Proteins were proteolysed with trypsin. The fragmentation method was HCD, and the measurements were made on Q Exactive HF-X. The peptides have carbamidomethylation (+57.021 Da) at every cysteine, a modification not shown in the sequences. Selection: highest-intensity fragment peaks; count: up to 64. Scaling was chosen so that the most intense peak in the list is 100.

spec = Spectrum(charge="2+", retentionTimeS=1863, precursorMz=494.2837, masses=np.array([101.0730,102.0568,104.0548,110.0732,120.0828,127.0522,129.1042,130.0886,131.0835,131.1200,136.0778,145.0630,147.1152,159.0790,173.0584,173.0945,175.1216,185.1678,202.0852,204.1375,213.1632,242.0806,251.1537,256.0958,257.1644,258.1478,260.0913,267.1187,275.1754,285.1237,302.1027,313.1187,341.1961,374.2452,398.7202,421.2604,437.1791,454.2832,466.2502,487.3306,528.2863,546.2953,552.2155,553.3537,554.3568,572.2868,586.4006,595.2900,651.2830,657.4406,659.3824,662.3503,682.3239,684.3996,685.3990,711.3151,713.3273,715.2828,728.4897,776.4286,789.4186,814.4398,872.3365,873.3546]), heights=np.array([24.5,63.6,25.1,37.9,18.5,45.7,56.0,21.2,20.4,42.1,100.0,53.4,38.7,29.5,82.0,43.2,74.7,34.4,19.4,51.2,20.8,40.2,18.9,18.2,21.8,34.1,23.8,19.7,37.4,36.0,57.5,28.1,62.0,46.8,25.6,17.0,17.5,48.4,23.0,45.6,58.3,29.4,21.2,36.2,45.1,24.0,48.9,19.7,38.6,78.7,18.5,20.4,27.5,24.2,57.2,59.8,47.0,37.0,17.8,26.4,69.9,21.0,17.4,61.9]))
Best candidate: GDSAAVIVQK
Estimated probability: 0.99
Other contenders: none found
Calculated monoisotopic mass: 986.5397 Da
Intensity explained: 28%
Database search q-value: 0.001
Peak assignments: y1 147.1152, y2 275.1754, y3 374.2452, y4 487.3306, y5 586.4006, y6 657.4406, b2 173.0584, b3 260.0913, y1-H2O 129.1042, y1-NH3 130.0886, y2-H2O 257.1644, y2-NH3 258.1478, b3-H2O 242.0806, b4-H2O 313.1187, a2 145.0630, imm(Q) 101.0730